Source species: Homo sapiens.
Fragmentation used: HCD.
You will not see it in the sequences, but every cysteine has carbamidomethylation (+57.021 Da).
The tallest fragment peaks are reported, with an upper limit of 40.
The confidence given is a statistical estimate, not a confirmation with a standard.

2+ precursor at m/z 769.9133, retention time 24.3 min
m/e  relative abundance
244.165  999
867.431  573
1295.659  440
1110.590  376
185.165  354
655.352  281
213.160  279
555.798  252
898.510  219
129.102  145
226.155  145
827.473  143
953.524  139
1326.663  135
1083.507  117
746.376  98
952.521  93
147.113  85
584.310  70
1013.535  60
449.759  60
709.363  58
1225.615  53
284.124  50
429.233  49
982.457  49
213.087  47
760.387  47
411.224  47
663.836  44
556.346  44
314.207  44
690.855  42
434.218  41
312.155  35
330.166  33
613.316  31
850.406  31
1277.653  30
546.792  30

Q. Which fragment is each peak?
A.
y1+ +K: 147.11
y2+ +P: 244.17
y7+: 827.47
y8+ +A: 898.51
y8++: 449.76
y9+ +D: 1013.54
y10+ +P: 1110.59
y10++: 555.80
y11+ +D: 1225.62
y11++: 613.32
y12+ +T: 1326.66
y12++: 663.84
b2+ +VL: 213.16
b3+ +T: 314.21
b4+ +D: 429.23
b12+: 1295.66
y1-H2O+: 129.10
y2-H2O+: 226.16
y10-H2O++: 546.79
b4-H2O+: 411.22
b12-H2O+: 1277.65
a2+: 185.17
int. DP: 213.09
int. PDA: 284.12
int. LTD-H2O: 312.16
int. LTD: 330.17
int. PSRKD: 584.31

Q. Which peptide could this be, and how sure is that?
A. VLTDPDAPSRKDPK (confident, 99%)